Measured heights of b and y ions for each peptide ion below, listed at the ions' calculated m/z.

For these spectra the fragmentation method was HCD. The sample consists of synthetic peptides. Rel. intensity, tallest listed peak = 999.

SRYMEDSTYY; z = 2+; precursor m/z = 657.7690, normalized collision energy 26
182.081	482	y1+
244.140	18	b2+
334.147	18	b5++
345.145	416	y2+
391.661	49	b6++
407.204	11	b3+
435.177	13	b7++
446.192	15	y3+
485.700	32	b8++
538.244	55	b4+
567.232	16	b9++
667.287	83	b5+
777.294	4	y6+
782.314	197	b6+
869.346	144	b7+
970.393	999	b8+
1133.457	596	b9+

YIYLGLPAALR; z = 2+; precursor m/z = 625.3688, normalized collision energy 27
175.119	23	y1+
264.169	9	y5++
277.155	704	b2+
288.203	7	y2+
320.711	2	y6++
359.240	9	y3+
405.763	5	y8++
430.277	9	y4+
440.218	410	b3+
487.295	36	y9++
527.330	621	y5+
543.837	4	y10++
553.302	33	b4+
610.324	71	b5+
640.414	121	y6+
697.436	999	y7+
723.408	23	b6+
810.520	355	y8+
973.583	717	y9+
1086.667	12	y10+

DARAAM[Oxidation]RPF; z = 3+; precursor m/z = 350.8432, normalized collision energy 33
166.086	195	y1+
172.090	150	b3++
187.071	74	b2+
207.608	32	b4++
243.127	28	b5++
263.139	999	y2+
283.641	15	y4++
319.160	15	y5++
343.172	730	b3+
414.210	410	b4+
419.240	824	y3+
432.729	427	y7++
443.222	19	b8++
468.248	366	y8++
485.247	425	b5+
566.276	528	y4+
637.313	76	y5+
708.350	43	y6+

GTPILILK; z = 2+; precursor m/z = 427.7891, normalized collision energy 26
147.113	23	y1+
159.076	117	b2+
256.129	1	b3+
260.197	16	y2+
348.755	999	y6++
373.281	19	y3+
399.278	4	y7++
482.297	1	b5+
486.365	87	y4+
599.449	44	y5+
696.502	370	y6+

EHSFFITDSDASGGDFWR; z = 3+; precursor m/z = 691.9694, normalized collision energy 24
175.119	92	y1+
267.109	63	b2+
361.198	73	y2+
381.184	26	b6++
412.688	116	y7++
431.708	61	b7++
448.206	101	y8++
489.222	105	b8++
501.209	26	b4+
505.720	16	y9++
508.267	103	y3+
532.738	97	b9++
549.236	18	y10++
590.251	382	b10++
623.294	100	y4+
625.770	174	b11++
648.278	311	b5+
657.273	109	y12++
669.286	120	b12++
680.315	573	y5+
713.815	23	y13++
737.337	976	y6+
761.362	560	b6+
824.369	999	y7+
862.409	138	b7+
895.406	353	y8+
977.436	143	b8+
1010.433	105	y9+
1097.465	77	y10+
1179.495	177	b10+
1250.532	77	b11+

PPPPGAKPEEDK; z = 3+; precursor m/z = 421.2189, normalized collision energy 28
147.113	167	y1+
195.113	157	b2+
262.140	162	y2+
309.142	227	y5++
391.182	59	y3+
485.746	409	y9++
500.759	88	b10++
517.277	197	b6+
520.225	39	y4+
534.272	999	y10++
558.272	121	b11++
582.798	761	y11++
617.278	433	y5+
645.372	56	b7+
745.373	29	y6+
970.484	114	y9+
1067.537	36	y10+

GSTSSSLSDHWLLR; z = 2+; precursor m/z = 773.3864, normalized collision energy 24
145.061	29	b2+
175.119	385	y1+
246.108	17	b3+
288.203	196	y2+
333.140	37	b4+
401.287	249	y3+
420.173	33	b5+
507.205	32	b6+
520.288	42	y8++
563.804	118	y9++
587.366	275	y4+
607.320	220	y10++
620.289	70	b7+
650.836	426	y11++
701.360	459	y12++
707.321	51	b8+
724.425	377	y5+
744.876	123	y13++
822.348	54	b9+
839.452	273	y6+
926.484	999	y7+
959.406	150	b10+
1039.568	350	y8+
1126.600	382	y9+
1145.486	127	b11+
1213.632	244	y10+
1258.570	90	b12+
1300.664	141	y11+
1371.654	160	b13+
1401.712	27	y12+

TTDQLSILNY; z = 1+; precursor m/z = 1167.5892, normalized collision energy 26
182.081	6	y1+
203.103	54	b2+
296.124	195	y2+
318.130	68	b3+
409.208	166	y3+
446.188	524	b4+
522.292	74	y4+
559.272	989	b5+
609.324	252	y5+
646.304	738	b6+
722.408	120	y6+
759.388	999	b7+
850.467	46	y7+
872.472	799	b8+
965.494	22	y8+
986.515	306	b9+

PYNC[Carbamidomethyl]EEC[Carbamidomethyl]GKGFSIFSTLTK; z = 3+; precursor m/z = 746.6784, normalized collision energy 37
147.113	889	y1+
248.160	999	y2+
261.123	701	b2+
361.245	276	y3+
375.166	393	b3+
462.292	272	y4+
535.197	103	b4+
549.324	312	y5+
664.240	109	b5+
696.393	539	y6+
809.477	88	y7+
896.509	344	y8+
989.456	124	y17++
1043.577	104	y9+
1100.599	504	y10+
1285.715	142	y12+

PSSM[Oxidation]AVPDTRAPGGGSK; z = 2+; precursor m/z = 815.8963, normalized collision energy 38
147.113	20	y1+
185.092	67	b2+
234.145	9	y2+
272.124	91	b3+
291.166	7	y3+
348.188	22	y4+
415.728	22	y9++
419.159	134	b4+
490.197	271	b5+
502.262	162	y6+
521.767	64	y11++
573.299	57	y7+
589.265	78	b6+
723.854	7	y15++
729.400	22	y8+
830.448	807	y9+
945.475	45	y10+
1042.528	999	y11+
1058.494	8	b10+
1141.596	125	y12+
1212.633	94	y13+

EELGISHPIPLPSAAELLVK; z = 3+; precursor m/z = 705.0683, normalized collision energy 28
147.113	40	y1+
246.181	21	y2+
259.092	208	b2+
372.177	33	b3+
464.279	999	y9++
488.759	50	b9++
537.285	116	b10++
542.282	26	b5+
569.348	37	y11++
593.827	34	b11++
601.392	26	y5+
629.314	67	b6+
672.429	76	y6+
743.466	97	y7+
766.373	32	b7+
786.461	80	y15++
821.428	31	b16++
830.498	143	y8+
871.514	190	y17++
927.551	734	y9+
928.056	190	y18++
976.510	146	b9+
1137.688	111	y11+
1186.647	130	b11+
1347.825	63	y13+

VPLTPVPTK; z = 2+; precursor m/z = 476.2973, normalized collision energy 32
147.113	108	y1+
197.128	240	b2+
248.160	46	y2+
271.171	25	y5++
310.213	37	b3+
321.695	12	y6++
345.213	739	y3+
411.260	79	b4+
426.763	999	y8++
444.282	41	y4+
508.313	79	b5+
541.334	539	y5+
607.381	37	b6+
642.382	648	y6+
755.466	392	y7+
805.482	6	b8+
852.519	185	y8+

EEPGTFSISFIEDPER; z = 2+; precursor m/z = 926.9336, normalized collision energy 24
175.119	32	y1+
259.092	35	b2+
401.214	124	y3+
516.241	29	y4+
645.284	40	y5+
661.283	24	b6+
758.368	75	y6+
797.891	999	y14++
861.399	21	b8+
905.436	87	y7+
992.468	146	y8+
1095.499	16	b10+
1105.552	24	y9+
1192.584	94	y10+
1339.653	101	y11+
1497.722	22	y13+
1594.775	37	y14+

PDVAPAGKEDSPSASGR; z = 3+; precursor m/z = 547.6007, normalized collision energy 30
213.087	430	b2+
287.651	89	y6++
312.155	345	b3+
383.193	225	b4+
477.242	103	y5+
545.760	100	y11++
551.282	44	b6+
574.294	275	y6+
581.278	116	y12++
629.805	999	y13++
661.326	147	y7+
665.323	546	y14++
714.857	171	y15++
772.371	286	y16++
776.353	121	y8+
905.396	187	y9+